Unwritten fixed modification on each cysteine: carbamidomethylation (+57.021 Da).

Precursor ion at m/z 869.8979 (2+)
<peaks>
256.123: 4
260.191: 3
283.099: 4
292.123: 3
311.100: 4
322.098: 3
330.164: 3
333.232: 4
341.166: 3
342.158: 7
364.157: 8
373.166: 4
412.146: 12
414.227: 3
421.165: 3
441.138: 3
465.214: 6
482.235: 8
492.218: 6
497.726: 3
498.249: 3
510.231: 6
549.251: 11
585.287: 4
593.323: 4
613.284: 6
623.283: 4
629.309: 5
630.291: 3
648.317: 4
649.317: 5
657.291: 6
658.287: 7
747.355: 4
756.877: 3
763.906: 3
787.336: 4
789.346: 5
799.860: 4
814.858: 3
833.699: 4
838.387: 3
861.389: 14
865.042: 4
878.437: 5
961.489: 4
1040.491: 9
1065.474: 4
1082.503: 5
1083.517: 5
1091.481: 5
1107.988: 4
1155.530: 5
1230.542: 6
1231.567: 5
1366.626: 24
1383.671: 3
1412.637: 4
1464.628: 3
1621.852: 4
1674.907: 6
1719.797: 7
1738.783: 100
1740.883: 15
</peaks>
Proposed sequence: AAETHFGFETVSEGEK 90%
Monoisotopic mass: 1737.7846 Da
Mass error: -1.9 ppm
Measured neutral mass: 1737.781 Da
Residues the ladder does not order: A1-T4, G7-F8, E9-T10, S12-K16
Assignments: internal-ETV = 330.164; internal-HFG = 342.158; b4 = 373.166; a5 = 482.235; b5-H2O = 492.218; b5 = 510.231; y5 = 549.251; b12-H2O^2 = 630.291; y6 = 648.317; b6 = 657.291; b8 = 861.389; y10-NH3 = 1065.474; y10 = 1082.503; b10 = 1091.481; y12 = 1366.626; precursor = 1738.783

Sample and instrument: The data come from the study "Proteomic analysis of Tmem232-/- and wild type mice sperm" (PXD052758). Sample origin: Mus musculus. Sample conditions: material: sperm from caudal epididymis; time: 8 weeks old; multiplexed genotypes: Tmem232 knockout and wild type. The proteins were cleaved with trypsin. Analysis was carried out on timsTOF Pro. These are deconvoluted peaks, so an ion of higher charge, the precursor included, can appear at its 1+ m/z.